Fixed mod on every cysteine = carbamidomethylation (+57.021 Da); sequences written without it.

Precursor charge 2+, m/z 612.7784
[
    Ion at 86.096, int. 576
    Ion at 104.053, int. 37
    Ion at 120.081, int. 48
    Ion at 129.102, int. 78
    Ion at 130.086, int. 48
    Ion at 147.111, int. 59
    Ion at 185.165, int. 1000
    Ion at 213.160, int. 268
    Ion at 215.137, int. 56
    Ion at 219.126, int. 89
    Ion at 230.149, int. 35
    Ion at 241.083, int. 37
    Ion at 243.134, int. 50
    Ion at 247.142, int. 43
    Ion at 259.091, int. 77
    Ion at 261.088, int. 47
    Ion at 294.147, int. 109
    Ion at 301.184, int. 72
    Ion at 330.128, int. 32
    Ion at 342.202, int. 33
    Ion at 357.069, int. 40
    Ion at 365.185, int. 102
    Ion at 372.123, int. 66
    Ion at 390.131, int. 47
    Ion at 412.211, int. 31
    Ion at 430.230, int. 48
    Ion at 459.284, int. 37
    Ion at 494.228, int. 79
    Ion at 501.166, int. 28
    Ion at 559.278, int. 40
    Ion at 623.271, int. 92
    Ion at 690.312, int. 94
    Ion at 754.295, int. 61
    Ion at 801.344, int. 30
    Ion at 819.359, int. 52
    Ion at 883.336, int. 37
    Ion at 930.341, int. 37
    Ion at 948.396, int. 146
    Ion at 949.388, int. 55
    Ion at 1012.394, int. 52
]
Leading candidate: VIEEMEEAM(+15.99)K (confidence 99%)
Precursor error: +0.7 ppm | Explained intensity: 84% | Backbone bonds with an ion: 7 of 9 | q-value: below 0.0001 | Organism: Streptococcus pneumoniae
Labelled peaks: 185.165 -> a2+; 86.096 -> immonium L/I; 213.160 -> b2+; 948.396 -> y8-CH4SO+; 294.147 -> y2+; 365.185 -> y3+; 690.312 -> y6-CH4SO+; 623.271 -> y5+; 494.228 -> y4+; 129.102 -> y1-H2O+; 259.091 -> internal EE; 372.123 -> internal EEM-H2O; 147.111 -> y1+; 215.137 -> internal IE-CO; 819.359 -> y7-CH4SO+; 1012.394 -> y8+; 243.134 -> internal IE; 430.230 -> y4-CH4SO+; 130.086 -> y1-NH3+; 261.088 -> internal EM; 390.131 -> internal EEM; 241.083 -> internal EE-H2O; 104.053 -> immonium M; 230.149 -> y2-CH4SO+; 342.202 -> b3+; 330.128 -> internal EEA

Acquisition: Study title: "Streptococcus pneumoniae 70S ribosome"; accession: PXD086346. Sample: Streptococcus pneumoniae TIGR4. The study checks for ribosomal protein bL27 and its N-terminal processing in purified 70S ribosomes of Streptococcus pneumoniae. Ribosomes from wild-type TIGR4 are compared with those from a TIGR4 mutant lacking the Prp protease, one run each. Sample details: strain: TIGR4; material: purified 70S ribosome; extract: in-gel trypsin digest, three gel slices. Digestion: trypsin. These spectra were measured on Q Exactive HF.